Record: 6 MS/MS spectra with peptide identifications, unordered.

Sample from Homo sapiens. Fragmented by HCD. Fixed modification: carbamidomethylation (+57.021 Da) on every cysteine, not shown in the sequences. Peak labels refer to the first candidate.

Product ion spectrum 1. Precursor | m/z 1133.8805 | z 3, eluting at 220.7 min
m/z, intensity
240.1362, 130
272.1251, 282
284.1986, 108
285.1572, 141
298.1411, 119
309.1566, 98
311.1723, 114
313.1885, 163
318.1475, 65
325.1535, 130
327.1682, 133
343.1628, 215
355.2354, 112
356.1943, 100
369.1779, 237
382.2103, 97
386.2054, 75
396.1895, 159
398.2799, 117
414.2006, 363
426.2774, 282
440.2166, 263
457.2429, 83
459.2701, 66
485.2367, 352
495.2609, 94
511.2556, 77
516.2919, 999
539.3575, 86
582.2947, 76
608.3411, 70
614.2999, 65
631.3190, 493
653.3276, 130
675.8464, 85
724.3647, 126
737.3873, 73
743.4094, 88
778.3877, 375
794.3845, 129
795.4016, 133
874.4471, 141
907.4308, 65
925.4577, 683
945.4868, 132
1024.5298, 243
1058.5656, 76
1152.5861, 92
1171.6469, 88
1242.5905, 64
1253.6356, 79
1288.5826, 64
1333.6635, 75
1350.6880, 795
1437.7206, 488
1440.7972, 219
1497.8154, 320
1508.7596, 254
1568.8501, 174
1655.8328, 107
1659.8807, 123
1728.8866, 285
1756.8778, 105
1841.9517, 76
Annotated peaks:
y4	459.2701
y5 +G	516.2919
y6 +N[Deamidated]	631.3190
y7 +F	778.3877
y8 +F	925.4577
y9 +V	1024.5298
y10 +Q	1152.5861
y11 +T	1253.6356
y12 +P	1350.6880
y12 2+	675.8464
y13 +S	1437.7206
y14 +A	1508.7596
y15 +F	1655.8328
y16 +T	1756.8778
b3 +AEA	272.1251
b4 +A	343.1628
b5 +A	414.2006
b6 +A	485.2367
b7 +P	582.2947
b8 +A	653.3276
b9 +A	724.3647
b10 +A	795.4016
y12-NH3	1333.6635
b4-H2O	325.1535
b5-H2O	396.1895
a5	386.2054
a6	457.2429
int AAP	240.1362
int ANV	285.1572
int PTQ-H2O	309.1566
int AAAP	311.1723
int PTQ	327.1682
Top hit: AEAAAAPAAASGPNQMSFTFASPTQVFFN[Deamidated]GANVR - confident
Source protein: ATP synthase F(1) complex subunit delta, mitochondrial (ATP5F1D, P30049); Order not fixed by the main ion series: A1-A3, S11-F18, A31-R34

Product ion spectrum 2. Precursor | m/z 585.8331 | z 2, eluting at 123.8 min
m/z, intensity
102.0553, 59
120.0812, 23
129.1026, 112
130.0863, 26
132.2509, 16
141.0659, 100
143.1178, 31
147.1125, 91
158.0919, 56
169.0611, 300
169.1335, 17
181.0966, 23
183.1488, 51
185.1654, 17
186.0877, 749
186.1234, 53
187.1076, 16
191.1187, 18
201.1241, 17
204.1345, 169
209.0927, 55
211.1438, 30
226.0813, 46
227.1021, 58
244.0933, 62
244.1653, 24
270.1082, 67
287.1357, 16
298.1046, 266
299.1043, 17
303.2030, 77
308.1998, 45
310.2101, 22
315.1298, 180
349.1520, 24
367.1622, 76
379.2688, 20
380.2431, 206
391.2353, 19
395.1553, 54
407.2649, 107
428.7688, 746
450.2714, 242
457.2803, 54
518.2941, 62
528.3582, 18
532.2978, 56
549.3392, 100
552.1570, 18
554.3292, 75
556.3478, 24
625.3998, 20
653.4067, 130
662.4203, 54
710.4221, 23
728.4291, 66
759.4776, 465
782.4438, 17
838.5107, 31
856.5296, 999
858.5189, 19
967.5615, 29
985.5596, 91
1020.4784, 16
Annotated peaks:
y1 +K	147.1125
y2 +G	204.1345
y3 +V	303.2030
y4 +F	450.2714
y5 +V	549.3392
y6 +L	662.4203
y7 +P	759.4776
y7 2+	380.2431
y8 +P	856.5296
y8 2+	428.7688
b2 +AN	186.0877
b3 +E	315.1298
y1-H2O	129.1026
y1-NH3	130.0863
y2-H2O	186.1234
y2-NH3	187.1076
y9-H2O	967.5615
b2-NH3	169.0611
b3-NH3	298.1046
b4-NH3	395.1553
a2	158.0919
a3	287.1357
int PL-CO	183.1488
int EP-H2O	209.0927
int PL	211.1438
int NE-H2O	226.0813
int EP	227.1021
int NE	244.0933
int PPL	308.1998
int PLV	310.2101
int PPLV	407.2649
int PLVF	457.2803
int PLVFV	556.3478
int PPLVFV	653.4067
Imm-E	102.0553
Imm-F	120.0812
Top hit: ANEPPLVFVGK - confident
Source protein: Cytosol aminopeptidase (LAP3, P28838); Order not fixed by the main ion series: A1-N2

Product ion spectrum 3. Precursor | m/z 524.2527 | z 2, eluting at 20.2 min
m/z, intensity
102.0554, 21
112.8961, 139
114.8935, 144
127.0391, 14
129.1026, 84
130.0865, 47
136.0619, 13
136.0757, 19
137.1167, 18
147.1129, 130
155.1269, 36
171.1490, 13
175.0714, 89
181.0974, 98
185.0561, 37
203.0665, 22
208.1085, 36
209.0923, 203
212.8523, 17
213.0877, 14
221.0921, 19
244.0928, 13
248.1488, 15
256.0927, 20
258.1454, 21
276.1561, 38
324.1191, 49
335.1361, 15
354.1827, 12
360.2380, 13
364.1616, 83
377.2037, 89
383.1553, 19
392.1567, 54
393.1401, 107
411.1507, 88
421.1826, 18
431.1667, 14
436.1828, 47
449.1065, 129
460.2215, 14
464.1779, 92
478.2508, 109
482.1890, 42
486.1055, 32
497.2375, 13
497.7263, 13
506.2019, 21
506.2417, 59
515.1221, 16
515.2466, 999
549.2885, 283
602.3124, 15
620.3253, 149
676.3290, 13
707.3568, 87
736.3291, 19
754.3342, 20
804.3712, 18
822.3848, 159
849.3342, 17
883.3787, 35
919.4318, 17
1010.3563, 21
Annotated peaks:
y1 +K	147.1129
y2 +E	276.1561
y3 +T	377.2037
y4 +T	478.2508
y5 +A	549.2885
y6 +A	620.3253
y7 +S	707.3568
y7 2+	354.1827
y8 +D	822.3848
y9 +P	919.4318
y9 2+	460.2215
y1-H2O	129.1026
y1-NH3	130.0865
y2-H2O	258.1454
y6-H2O	602.3124
y8-H2O	804.3712
b2-H2O	208.1085
b2-NH3	209.0923
b3-NH3	324.1191
b4-NH3	411.1507
b5-NH3	482.1890
b8-H2O	754.3342
b9-H2O	883.3787
parent-H2O 2+	515.2466
int DS-CO	175.0714
int DS-H2O	185.0561
int DS	203.0665
int PD	213.0877
Imm-E	102.0554
Top hit: QPDSAATTEK - confident
Source protein: Partner of Y14 and mago (PYM1, Q9BRP8); Order not fixed by the main ion series: none

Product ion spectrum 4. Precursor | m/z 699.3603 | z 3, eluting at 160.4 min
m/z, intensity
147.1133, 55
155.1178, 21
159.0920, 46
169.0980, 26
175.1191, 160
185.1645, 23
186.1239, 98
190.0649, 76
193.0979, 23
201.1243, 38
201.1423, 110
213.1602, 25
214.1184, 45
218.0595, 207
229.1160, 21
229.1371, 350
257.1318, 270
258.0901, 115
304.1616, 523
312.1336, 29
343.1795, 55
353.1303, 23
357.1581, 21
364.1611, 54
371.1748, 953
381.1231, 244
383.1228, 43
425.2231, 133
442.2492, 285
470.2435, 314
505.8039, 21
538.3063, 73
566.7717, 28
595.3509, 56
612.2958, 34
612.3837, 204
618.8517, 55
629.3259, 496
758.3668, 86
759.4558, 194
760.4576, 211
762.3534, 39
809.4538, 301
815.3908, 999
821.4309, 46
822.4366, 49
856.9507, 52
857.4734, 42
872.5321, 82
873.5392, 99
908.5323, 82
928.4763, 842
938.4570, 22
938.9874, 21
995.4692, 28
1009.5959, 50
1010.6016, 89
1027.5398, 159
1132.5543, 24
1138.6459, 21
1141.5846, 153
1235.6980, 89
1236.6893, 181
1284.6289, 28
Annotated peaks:
y1 +R	175.1191
y2 +E	304.1616
y5 +PID	629.3259
y6 +E	758.3668
y7 +G	815.3908
y8 +I	928.4763
y9 +V	1027.5398
y10 +N	1141.5846
y5-NH3	612.2958
y6-NH3 2+	371.1748
int VI-CO	185.1645
int NV-CO	186.1239
int VI	213.1602
int NV	214.1184
Top hit: GPETLGRIMNVIGEPIDER - fairly confident
Source protein: ATP synthase F(1) complex subunit beta, mitochondrial (ATP5F1B, P06576); Order not fixed by the main ion series: G1-M9, P15-D17

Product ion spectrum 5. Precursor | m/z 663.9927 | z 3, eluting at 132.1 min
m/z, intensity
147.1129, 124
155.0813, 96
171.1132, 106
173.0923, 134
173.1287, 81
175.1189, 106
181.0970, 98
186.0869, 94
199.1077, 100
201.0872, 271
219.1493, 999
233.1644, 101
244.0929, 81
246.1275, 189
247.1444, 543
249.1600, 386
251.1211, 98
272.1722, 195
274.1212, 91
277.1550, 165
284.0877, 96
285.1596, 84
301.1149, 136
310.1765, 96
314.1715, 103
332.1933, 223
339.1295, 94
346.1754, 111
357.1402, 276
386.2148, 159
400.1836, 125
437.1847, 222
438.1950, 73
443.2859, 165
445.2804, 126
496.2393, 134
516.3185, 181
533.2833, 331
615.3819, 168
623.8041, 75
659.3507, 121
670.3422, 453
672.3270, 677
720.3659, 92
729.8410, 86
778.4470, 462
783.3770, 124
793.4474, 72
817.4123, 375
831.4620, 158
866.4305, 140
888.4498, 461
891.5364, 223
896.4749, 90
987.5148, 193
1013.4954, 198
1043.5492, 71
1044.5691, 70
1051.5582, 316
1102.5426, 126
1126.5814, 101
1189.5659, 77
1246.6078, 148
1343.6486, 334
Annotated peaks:
y1 +R	175.1189
y2 +P	272.1722
y3 +N	386.2148
y4 +F	533.2833
y5 +H	670.3422
y6 +F	817.4123
y7 +A	888.4498
y8 +V	987.5148
y9 +D	1102.5426
y10 +S	1189.5659
y11 +G	1246.6078
y11 2+	623.8041
y12 +P	1343.6486
y12 2+	672.3270
y13 2+ +D	729.8410
b2 +FV	247.1444
a2	219.1493
int PG	155.0813
int VA	171.1132
int GQ	186.0869
int QD	244.0929
int GQD	301.1149
int DPGS	357.1402
int VGQD	400.1836
Top hit: FVVGQDPGSDVAFHFNPR at M+1 - fairly confident
Source protein: Galectin-4 (LGALS4, P56470); Order not fixed by the main ion series: F1-V2, V3-Q5

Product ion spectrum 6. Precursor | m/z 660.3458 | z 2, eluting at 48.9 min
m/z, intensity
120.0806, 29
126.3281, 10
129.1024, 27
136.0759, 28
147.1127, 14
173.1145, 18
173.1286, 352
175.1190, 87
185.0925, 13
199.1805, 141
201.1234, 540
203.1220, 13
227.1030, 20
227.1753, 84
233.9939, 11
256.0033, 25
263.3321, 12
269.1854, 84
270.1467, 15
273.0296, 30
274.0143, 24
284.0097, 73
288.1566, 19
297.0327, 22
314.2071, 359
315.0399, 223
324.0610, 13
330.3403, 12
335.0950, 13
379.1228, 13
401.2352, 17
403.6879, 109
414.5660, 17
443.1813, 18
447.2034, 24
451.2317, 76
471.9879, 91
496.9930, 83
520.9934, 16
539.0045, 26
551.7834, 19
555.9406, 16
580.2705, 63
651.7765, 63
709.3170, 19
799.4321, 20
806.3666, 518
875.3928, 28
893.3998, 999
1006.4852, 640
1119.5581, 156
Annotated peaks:
y1 +R	175.1190
y3 +FE	451.2317
y4 +E	580.2705
y5 +E	709.3170
y6 +P	806.3666
y6 2+	403.6879
y7 +S	893.3998
y7 2+	447.2034
y8 +I	1006.4852
y9 +I	1119.5581
b2 +SL	201.1234
b3 +I	314.2071
y7-H2O	875.3928
a2	173.1286
int SP	185.0925
int LI-CO	199.1805
int PE	227.1030
int LI	227.1753
Imm-F	120.0806
Top hit: SLIISPEEFER - confident
Source protein: Cilia- and flagella-associated protein 45 (CFAP45, Q9UL16); Order not fixed by the main ion series: S1-L2, F9-E10